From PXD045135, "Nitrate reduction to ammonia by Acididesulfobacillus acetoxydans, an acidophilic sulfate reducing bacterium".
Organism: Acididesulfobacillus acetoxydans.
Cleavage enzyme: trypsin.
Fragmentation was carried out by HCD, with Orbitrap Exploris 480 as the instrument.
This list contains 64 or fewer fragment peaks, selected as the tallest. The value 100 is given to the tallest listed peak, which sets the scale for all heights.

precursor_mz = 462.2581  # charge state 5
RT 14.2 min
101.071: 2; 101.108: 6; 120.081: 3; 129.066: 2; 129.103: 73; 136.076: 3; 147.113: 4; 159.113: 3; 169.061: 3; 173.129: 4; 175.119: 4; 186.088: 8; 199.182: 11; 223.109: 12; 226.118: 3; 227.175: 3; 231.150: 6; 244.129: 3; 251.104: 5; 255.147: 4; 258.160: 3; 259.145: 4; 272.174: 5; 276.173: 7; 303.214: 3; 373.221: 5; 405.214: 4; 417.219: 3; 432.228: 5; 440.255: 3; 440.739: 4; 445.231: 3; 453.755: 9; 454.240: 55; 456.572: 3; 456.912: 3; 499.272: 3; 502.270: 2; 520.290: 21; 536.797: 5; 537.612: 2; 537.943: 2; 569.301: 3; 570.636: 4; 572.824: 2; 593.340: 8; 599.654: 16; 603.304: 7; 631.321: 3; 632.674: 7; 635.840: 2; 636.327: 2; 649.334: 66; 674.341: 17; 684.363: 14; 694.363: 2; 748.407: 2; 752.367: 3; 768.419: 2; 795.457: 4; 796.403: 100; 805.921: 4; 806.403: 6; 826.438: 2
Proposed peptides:
#1 LLGQVSVDKPSSDRPPKAPGMK (prob. 90%)
Precursor error: +5.4 ppm; Matched intensity: 28%; Bonds covered: 10 of 21; Observed mass: 2306.254 Da; Order not fixed by the main ion series: G3-Q4, S11-A18, P19-M21
Peak annotations:
101.071: 2 "imm(Q)"; 101.108: 6 "imm(K)"; 120.081: 3 "?"; 129.066: 2 "?"; 129.103: 73 "y1-H2O"; 136.076: 3 "?"; 147.113: 4 "y1"; 159.113: 3 "?"; 169.061: 3 "?"; 173.129: 4 "?"; 175.119: 4 "?"; 186.088: 8 "?"; 199.182: 11 "a2"; 223.109: 12 "?"; 226.118: 3 "?"; 227.175: 3 "b2"; 231.150: 6 "?"; 244.129: 3 "?"; 251.104: 5 "?"; 255.147: 4 "?"; 258.160: 3 "?"; 259.145: 4 "?"; 272.174: 5 "?"; 276.173: 7 "?"; 303.214: 3 "?"; 373.221: 5 "?"; 405.214: 4 "?"; 417.219: 3 "?"; 432.228: 5 "y4"; 440.255: 3 "?"; 440.739: 4 "?"; 445.231: 3 "?"; 453.755: 9 "?"; 454.240: 55 "?"; 456.572: 3 "y13^3"; 456.912: 3 "?"; 499.272: 3 "y14^3"; 502.270: 2 "?"; 520.290: 21 "?"; 536.797: 5 "?"; 537.612: 2 "y15^3"; 537.943: 2 "y15^3 13C"; 569.301: 3 "?"; 570.636: 4 "y16^3"; 572.824: 2 "?"; 593.340: 8 "?"; 599.654: 16 "y17^3"; 603.304: 7 "?"; 631.321: 3 "?"; 632.674: 7 "y18^3"; 635.840: 2 "y12^2"; 636.327: 2 "?"; 649.334: 66 "?"; 674.341: 17 "?"; 684.363: 14 "y13^2"; 694.363: 2 "y20^3"; 748.407: 2 "y14^2"; 752.367: 3 "?"; 768.419: 2 "?"; 795.457: 4 "?"; 796.403: 100 "?"; 805.921: 4 "y15^2"; 806.403: 6 "?"; 826.438: 2 "?"
Probable co-eluting peptide: KFEFTPR/2 at m/z 462.75, with y1 (175.119), y2 (272.174), b2 (276.173), y3 (373.221), b3 (405.214), y4 (520.290), y5 (649.334), y6 (796.403)